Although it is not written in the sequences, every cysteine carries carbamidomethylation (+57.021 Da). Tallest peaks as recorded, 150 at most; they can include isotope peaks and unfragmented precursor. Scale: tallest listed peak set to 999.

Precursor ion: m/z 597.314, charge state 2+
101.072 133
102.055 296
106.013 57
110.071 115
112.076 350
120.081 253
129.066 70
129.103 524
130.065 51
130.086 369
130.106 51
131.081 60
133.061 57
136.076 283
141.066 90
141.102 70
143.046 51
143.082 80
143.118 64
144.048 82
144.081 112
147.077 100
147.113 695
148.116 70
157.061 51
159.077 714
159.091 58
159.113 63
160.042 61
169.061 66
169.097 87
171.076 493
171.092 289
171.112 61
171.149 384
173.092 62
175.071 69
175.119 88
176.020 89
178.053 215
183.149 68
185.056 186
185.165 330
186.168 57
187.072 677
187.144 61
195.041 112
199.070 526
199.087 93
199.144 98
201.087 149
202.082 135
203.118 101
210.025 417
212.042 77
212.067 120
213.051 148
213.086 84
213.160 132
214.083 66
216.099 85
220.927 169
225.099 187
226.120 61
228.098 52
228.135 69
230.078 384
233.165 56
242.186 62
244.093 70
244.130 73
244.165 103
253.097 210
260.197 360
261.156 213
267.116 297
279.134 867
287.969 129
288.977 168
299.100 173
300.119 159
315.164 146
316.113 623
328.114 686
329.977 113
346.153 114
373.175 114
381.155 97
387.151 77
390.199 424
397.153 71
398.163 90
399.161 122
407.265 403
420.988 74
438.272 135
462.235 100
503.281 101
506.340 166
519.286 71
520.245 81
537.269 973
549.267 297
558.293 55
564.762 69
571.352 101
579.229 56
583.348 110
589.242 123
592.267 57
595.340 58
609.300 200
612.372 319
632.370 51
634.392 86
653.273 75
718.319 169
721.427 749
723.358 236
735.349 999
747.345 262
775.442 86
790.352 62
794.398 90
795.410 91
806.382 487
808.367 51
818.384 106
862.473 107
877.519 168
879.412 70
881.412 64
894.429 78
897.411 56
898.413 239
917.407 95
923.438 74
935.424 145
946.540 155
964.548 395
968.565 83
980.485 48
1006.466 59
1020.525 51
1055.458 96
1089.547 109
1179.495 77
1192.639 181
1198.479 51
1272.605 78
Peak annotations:
147.113: y1 +K
260.197: y2 +L
407.265: y3 +F
634.392: y5 +QV
721.427: y6 +S
877.519: y7 +R
230.078: b2 +DN
129.103: y1-H2O
130.086: y1-NH3
242.186: y2-H2O
946.540: y8-H2O
212.067: b2-H2O
213.051: b2-NH3
299.100: b3-H2O
917.407: b8-NH3
202.082: a2
315.164: SQV internal
462.235: SQVF internal
101.072: immonium Q
120.081: immonium F
130.106: y1-H2O isotope
148.116: y1 isotope
Best hit: DNSRSQVFLK [90%]
Elemental formula: C51H84N16O17; Calculated monoisotopic mass: 1192.6200 Da; Bond coverage: 7 of 9; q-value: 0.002; Neutral mass: 1192.613 Da; Order not shown by the fragments: D1-N2, Q6-V7

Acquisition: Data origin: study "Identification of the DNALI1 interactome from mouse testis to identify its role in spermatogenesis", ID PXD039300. Sample origin: Mus musculus. Experimental condition: material: testis; genotype: Dnali1 knockout; treatment: anti-DNALI1 immunoprecipitation; extract: anti-DNALI1 immunoprecipitate; method: Orbitrap Fusion HCD DDA. Digestion was done with trypsin. Fragments with a clear isotope pattern were recalculated as singly charged ions.